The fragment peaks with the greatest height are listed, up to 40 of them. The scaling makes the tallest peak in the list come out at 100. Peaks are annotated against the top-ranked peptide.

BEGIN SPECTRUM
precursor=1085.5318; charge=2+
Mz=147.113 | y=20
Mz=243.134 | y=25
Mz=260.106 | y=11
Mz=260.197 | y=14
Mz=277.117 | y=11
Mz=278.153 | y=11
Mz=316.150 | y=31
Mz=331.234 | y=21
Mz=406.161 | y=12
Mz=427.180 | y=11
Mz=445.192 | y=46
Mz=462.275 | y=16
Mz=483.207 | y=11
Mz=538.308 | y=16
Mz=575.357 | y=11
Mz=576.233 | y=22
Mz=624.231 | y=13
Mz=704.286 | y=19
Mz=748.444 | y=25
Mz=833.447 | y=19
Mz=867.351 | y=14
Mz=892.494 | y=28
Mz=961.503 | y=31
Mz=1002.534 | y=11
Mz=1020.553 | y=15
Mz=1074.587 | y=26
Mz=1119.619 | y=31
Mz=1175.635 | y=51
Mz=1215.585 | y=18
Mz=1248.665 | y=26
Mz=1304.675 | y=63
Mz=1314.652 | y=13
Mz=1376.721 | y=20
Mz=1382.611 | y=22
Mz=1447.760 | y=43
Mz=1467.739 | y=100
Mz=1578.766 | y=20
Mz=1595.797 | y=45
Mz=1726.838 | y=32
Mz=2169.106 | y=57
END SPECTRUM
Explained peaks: 1447.760 y13 | 1119.619 y10 | 892.494 y8 | 1248.665 y11 | 748.444 y6 | 147.113 y1 | 1376.721 y12 | 538.308 y4 | 1020.553 y9 | 624.231 b5 | 406.161 internal FEE | 278.153 y2 | 1002.534 y9-H2O
Likeliest peptide: SMFEEVAQEVQGSPIFLMK, 0.99
Modifications: none | Formula: C97H152N22O30S2 | Mass error: +0.2 ppm | Matched intensity: 26% | Cleavages seen: 11 of 18 | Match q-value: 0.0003 | Protein: Acetyl-CoA carboxylase (pod-2, H2L0M0) | Position in protein: 375-393 | Taxon: Caenorhabditis elegans | Neutral mass: 2169.049 Da | Order not shown by the fragments: S1-E5, G12-S13, P14-I15, F16-L17

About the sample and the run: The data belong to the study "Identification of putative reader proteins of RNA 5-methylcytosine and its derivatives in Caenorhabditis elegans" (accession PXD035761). The material is from Caenorhabditis elegans. Conditions of this sample: material: whole worm lysate, RNA bait pulldown; time: gravid adult; medium: NGM plates with E. coli HB101. Enzymatic digestion was performed using trypsin. Instrument = Q Exactive. These are deconvoluted peaks, so an ion of higher charge, the precursor included, can appear at its 1+ m/z.